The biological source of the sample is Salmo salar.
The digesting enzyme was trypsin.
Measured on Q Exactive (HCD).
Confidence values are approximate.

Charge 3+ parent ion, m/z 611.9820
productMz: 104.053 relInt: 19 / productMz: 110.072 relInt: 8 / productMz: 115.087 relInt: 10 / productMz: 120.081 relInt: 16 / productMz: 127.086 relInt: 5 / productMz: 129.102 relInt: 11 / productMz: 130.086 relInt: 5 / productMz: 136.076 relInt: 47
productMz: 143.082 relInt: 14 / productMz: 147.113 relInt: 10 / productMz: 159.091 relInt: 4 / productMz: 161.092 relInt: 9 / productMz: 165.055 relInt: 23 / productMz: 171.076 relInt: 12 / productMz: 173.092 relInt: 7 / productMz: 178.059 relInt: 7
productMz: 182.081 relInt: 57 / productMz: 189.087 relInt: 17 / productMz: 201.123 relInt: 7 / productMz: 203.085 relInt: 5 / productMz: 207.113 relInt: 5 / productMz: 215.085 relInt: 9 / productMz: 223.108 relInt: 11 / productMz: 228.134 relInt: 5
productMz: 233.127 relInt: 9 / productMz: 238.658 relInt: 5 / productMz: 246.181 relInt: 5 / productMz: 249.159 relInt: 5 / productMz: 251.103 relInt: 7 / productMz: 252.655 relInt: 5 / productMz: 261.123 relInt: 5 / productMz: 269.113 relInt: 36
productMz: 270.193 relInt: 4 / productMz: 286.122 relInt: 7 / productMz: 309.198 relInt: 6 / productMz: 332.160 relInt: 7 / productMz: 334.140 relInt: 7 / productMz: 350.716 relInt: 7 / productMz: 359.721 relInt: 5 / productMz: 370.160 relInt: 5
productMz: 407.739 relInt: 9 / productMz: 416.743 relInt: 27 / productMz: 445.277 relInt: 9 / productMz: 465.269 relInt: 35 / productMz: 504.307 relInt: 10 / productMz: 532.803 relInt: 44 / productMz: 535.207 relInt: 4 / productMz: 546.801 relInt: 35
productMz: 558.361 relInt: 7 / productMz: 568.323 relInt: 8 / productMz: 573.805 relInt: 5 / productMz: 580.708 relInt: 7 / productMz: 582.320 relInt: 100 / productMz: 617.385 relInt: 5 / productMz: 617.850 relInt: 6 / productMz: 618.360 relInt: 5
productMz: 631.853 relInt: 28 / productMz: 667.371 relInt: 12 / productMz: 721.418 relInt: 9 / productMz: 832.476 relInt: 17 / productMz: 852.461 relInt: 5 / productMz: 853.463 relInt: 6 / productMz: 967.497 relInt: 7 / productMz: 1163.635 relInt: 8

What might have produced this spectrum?
1) RLPHLTNPYAVAMTSY: 0.99

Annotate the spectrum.
immonium M = 104.053 | immonium H = 110.072 | b2-NH3++ = 127.086 | immonium Y = 136.076 | TS-CO internal = 161.092 | TS-H2O internal = 171.076 | y1 = 182.081 | TS internal = 189.087 | AM internal = 203.085 | PY-CO internal = 233.127 | y2-H2O = 251.103 | b4++ = 252.655 | PY internal = 261.123 | y2 = 269.113 | b2 = 270.193 | b5++ = 309.198 | PYA internal = 332.160 | b6-H2O++ = 350.716 | b6++ = 359.721 | y3 = 370.160 | b7-H2O++ = 407.739 | b7++ = 416.743 | b8++ = 465.269 | b4 = 504.307 | b9++ = 546.801 | b10-NH3++ = 573.805 | b10++ = 582.320 | b5 = 617.385 | b11++ = 631.853 | b12++ = 667.371 | b7 = 832.476 | b10 = 1163.635

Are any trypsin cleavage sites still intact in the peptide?
1 missed, following R1.